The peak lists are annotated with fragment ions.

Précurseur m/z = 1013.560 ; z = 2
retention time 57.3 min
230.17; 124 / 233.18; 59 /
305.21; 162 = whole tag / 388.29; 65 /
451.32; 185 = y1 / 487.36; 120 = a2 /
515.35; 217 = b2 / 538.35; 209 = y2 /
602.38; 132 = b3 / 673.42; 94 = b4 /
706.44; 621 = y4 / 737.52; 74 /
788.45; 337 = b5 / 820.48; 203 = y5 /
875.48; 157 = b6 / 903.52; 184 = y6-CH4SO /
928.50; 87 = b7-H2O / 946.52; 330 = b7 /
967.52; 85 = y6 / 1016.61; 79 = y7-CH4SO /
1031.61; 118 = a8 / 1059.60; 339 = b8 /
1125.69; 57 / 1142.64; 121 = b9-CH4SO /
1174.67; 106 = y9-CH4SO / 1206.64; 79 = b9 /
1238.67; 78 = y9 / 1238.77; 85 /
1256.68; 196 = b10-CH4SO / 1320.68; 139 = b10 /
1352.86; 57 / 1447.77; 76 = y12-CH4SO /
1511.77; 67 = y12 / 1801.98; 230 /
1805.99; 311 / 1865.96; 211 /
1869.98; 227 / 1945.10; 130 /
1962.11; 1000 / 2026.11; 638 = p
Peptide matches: {"(tmtpro)-PISADSAIM(ox)NPASK(tmtpro)": "confident, 99%"}
Modifications: a TMTpro tag on the N-terminus, oxidation on M9 and a TMTpro tag on K14 | Elemental formula: C75[13C]14H150N18[15N]4O28S | Theoretical neutral mass: 2025.1062 Da | Explained intensity: 66% | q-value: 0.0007 | Organism: Rattus norvegicus | Measured neutral mass: 2025.105 Da

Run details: Sample: Rattus norvegicus. Sample conditions: material: hippocampus; time: aged (70 weeks old at start); tmt mix: ethanol gavage and water gavage rats; fraction: 17. The sample was digested using trypsin. Instrument of acquisition: Q Exactive HF.